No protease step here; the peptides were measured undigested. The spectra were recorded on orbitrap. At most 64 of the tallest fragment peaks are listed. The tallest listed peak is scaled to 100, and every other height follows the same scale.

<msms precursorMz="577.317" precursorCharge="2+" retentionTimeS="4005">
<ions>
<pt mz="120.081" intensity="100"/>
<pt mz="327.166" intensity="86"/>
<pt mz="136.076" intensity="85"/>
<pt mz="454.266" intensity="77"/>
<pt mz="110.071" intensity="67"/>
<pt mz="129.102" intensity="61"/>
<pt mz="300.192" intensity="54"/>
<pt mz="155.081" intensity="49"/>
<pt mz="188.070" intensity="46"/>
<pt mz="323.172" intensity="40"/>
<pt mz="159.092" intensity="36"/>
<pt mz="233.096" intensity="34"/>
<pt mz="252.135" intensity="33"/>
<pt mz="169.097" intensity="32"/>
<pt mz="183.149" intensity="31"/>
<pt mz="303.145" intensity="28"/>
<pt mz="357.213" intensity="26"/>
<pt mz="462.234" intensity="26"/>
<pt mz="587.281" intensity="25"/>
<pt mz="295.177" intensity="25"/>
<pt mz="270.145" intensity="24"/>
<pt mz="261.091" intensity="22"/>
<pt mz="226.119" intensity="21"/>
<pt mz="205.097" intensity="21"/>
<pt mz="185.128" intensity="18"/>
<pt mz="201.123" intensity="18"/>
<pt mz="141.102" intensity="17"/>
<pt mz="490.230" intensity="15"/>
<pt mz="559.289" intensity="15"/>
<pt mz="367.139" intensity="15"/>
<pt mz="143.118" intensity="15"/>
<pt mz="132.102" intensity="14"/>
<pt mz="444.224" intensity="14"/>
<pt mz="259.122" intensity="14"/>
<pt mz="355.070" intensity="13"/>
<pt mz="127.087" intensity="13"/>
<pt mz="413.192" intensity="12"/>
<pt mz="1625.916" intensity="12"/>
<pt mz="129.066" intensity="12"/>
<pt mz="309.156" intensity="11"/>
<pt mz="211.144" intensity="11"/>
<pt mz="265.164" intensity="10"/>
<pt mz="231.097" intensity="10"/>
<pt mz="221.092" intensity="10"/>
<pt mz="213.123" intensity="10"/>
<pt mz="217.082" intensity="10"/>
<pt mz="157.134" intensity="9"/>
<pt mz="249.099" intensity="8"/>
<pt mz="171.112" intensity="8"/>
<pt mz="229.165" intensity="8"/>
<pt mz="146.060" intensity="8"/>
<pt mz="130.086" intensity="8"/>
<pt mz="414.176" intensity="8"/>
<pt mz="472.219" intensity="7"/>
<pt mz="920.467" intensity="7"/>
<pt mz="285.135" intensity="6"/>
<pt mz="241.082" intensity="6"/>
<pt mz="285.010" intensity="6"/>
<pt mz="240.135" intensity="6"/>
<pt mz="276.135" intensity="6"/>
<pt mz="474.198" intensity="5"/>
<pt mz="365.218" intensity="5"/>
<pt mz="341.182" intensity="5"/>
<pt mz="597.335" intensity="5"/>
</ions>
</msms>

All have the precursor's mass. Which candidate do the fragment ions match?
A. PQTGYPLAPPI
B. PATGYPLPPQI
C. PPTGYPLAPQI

The peptide is PATGYPLPPQI (B). The matched b and y ions number 3 for A, 8 for B and 2 for C.

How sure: high
Annotated peaks: 132.102 is y1 | 357.213 is y3 | 454.266 is y4 | 169.097 is b2 | 270.145 is b3 | 327.166 is b4 | 490.230 is b5 | 587.281 is b6 | 252.135 is b3-H2O | 309.156 is b4-H2O | 472.219 is b5-H2O | 141.102 is a2 | 462.234 is a5 | 559.289 is a6 | 323.172 is int(PPQ) | 136.076 is Y immonium